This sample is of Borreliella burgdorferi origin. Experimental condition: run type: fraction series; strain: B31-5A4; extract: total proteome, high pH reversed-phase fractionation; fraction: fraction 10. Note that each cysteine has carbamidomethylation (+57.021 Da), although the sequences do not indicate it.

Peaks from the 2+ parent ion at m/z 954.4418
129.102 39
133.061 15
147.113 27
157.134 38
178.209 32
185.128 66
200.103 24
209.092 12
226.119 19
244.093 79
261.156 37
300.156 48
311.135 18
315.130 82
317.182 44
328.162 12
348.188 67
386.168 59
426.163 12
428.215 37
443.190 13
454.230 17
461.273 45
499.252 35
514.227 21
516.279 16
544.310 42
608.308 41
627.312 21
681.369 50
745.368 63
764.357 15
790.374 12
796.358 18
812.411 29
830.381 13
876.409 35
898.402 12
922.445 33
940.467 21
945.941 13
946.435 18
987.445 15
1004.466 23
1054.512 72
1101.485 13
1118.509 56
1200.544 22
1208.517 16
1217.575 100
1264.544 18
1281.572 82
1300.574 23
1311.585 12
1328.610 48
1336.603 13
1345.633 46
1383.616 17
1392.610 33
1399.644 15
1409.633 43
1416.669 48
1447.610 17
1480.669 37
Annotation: 147.113 [y1 +K], 261.156 [y2 +N], 348.188 [y3 +S], 461.273 [y4 +L], 608.308 [y5 +M(ox)], 745.368 [y6 +H], 876.409 [y7 +M], 1004.466 [y8 +Q], 1118.509 [y9 +N], 1281.572 [y10 +Y], 1409.633 [y11 +Q], 1480.669 [y12 +A], 185.128 [b2 +IA], 300.156 [b3 +D], 428.215 [b4 +Q], 499.252 [b5 +A], 627.312 [b6 +Q], 790.374 [b7 +Y], 1300.574 [b11], 1447.610 [b12 +M(ox)], 129.102 [y1-H2O], 544.310 [y5-CH4SO], 681.369 [y6-CH4SO], 812.411 [y7-CH4SO], 940.467 [y8-CH4SO], 987.445 [y8-NH3], 1054.512 [y9-CH4SO], 1101.485 [y9-NH3], 1217.575 [y10-CH4SO], 1264.544 [y10-NH3], 1345.633 [y11-CH4SO], 1392.610 [y11-NH3], 1416.669 [y12-CH4SO], 796.358 [y13-NH3^2], 1383.616 [b12-CH4SO], 157.134 [a2], 922.445 [parent-CH4SO^2], 200.103 [int QA], 244.093 [int DQ], 315.130 [int ADQ], 328.162 [int QAQ], 386.168 [int ADQA], 443.190 [int DQAQ]
Peptide matches:
#1 IADQAQYNQMHM(ox)LSNK | almost certain, 99%
Mods: oxidation on M12 | Error: +1.3 ppm | Explained intensity: 81% | Cleavages seen: 14 of 15 | Precursor neutral mass: 1906.869 Da | Stretches of unproven order: I1-A2